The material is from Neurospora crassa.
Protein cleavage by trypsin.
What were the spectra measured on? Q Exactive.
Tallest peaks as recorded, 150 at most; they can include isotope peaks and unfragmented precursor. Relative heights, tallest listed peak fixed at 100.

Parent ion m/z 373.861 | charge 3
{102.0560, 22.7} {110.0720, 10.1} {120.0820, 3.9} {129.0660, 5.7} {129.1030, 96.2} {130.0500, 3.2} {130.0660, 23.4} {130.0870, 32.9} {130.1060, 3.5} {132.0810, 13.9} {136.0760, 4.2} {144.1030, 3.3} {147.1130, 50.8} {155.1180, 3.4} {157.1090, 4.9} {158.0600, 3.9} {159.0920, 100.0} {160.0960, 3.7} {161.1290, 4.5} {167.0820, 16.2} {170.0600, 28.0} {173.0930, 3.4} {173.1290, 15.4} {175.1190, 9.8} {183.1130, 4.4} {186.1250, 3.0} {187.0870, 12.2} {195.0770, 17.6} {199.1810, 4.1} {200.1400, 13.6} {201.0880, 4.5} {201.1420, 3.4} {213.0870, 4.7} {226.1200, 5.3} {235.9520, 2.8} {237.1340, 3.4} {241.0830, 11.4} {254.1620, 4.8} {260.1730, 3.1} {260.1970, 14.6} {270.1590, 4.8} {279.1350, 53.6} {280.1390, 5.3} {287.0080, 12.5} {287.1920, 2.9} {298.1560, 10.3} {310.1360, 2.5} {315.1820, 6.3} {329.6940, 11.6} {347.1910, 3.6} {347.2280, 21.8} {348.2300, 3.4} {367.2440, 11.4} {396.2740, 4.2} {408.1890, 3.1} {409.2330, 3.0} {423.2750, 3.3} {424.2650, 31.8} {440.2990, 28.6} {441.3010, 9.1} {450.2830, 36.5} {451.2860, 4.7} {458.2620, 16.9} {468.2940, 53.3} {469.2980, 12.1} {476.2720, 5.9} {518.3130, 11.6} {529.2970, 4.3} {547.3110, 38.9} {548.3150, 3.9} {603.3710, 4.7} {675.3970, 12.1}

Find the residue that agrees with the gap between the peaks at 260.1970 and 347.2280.
The match is serine (S): gap 87.0310, residue mass 87.0320.

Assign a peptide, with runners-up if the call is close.
EEWKAESLK, probability 99%

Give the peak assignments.
| m/z | ion |
|---|---|
| 147.1130 | y1+ |
| 260.1970 | y2+ |
| 347.2280 | y3+ |
| 476.2720 | y4+ |
| 547.3110 | y5+ |
| 675.3970 | y6+ |
| 129.1030 | y1-H2O+ |
| 130.0870 | y1-NH3+ |
| 458.2620 | y4-H2O+ |
| 529.2970 | y5-H2O+ |
| 329.6940 | y6-NH3++ |
| 241.0830 | b2-H2O+ |
| 102.0560 | a1+ |
| 159.0920 | Imm-W |
| 160.0960 | Imm-W M+1 |
| 348.2300 | y3+ M+1 |
| 548.3150 | y5+ M+1 |

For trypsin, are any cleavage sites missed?
Missed after K4; count 1.